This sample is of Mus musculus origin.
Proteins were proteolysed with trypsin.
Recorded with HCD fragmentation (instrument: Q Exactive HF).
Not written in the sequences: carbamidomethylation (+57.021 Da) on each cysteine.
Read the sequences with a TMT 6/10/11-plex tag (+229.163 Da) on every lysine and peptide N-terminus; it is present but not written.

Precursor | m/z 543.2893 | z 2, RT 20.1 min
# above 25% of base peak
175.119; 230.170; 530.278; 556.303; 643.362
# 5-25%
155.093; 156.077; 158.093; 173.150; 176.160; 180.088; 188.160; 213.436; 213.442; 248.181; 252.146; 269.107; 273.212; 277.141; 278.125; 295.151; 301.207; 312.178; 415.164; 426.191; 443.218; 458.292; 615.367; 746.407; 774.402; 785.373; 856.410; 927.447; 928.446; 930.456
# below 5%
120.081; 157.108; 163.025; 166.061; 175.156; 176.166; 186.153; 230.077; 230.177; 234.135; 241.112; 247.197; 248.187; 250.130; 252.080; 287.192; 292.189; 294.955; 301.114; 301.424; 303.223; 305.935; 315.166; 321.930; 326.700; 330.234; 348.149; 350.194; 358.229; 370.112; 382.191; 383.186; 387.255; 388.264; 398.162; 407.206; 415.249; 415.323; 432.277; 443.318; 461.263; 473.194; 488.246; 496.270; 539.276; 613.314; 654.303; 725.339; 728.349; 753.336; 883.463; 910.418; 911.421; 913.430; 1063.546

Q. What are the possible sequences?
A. AGGDLMHR (99%)

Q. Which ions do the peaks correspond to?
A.
  157.11 y1-H2O
  158.09 y1-NH3
  175.12 y1
  230.08 internal GGD
  230.17 tag ion
  241.11 internal MH-CO
  269.11 internal MH
  273.21 a1
  295.15 y2-NH3
  301.21 b1
  312.18 y2
  330.23 a2
  358.23 b2
  382.19 internal LMH
  387.26 a3
  415.25 b3
  426.19 y3-NH3
  443.22 y3
  530.28 b4
  539.28 y4-NH3
  556.30 y4
  615.37 a5
  643.36 b5
  654.30 y5-NH3
  728.35 y6
  746.41 a6
  774.40 b6
  785.37 y7